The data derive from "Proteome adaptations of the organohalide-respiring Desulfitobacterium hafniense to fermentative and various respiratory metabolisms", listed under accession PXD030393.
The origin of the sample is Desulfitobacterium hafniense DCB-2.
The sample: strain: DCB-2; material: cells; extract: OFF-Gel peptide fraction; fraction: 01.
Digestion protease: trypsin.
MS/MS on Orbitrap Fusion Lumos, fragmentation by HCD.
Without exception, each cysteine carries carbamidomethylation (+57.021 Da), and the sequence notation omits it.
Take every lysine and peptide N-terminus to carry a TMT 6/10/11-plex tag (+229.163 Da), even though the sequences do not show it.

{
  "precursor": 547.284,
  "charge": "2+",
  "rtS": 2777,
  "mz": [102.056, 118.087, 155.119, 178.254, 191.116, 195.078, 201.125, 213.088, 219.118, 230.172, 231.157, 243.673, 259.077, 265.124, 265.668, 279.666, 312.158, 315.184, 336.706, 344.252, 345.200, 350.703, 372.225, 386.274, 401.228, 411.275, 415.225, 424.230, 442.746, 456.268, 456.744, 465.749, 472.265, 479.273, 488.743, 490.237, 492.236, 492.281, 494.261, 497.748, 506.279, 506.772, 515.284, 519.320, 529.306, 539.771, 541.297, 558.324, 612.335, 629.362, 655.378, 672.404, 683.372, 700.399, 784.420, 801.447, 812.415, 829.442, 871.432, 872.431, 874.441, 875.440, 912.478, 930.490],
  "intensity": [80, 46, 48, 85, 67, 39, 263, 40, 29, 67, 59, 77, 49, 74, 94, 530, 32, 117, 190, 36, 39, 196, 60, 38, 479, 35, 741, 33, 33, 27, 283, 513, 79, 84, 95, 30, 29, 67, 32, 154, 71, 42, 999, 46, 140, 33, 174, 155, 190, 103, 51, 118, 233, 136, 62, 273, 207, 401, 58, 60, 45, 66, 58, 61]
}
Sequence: RGDAAEM[Oxidation]V [0.99]
Modified residues: oxidation on M7 | Molecular formula: C41[13C]4H77N12[15N]O16S | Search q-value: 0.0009 | Species: Desulfitobacterium hafniense | Measured neutral mass: 1092.553 Da
Peak identities:
y1: 118.087
y2: 265.124
b1: 386.274
b3: 558.324
b4: 629.362
b4(2+): 315.184
b5: 700.399
b5(2+): 350.703
b6: 829.442
b6(2+): 415.225
b7(2+): 488.743
y2-CH4SO: 201.125
b3-NH3: 541.297
b4-NH3: 612.335
b5-NH3: 683.372
b6-NH3: 812.415
b7-CH4SO: 912.478
a5: 672.404
a6: 801.447
precursor-CH4SO(2+): 515.284
immonium E: 102.056
tag ion: 230.172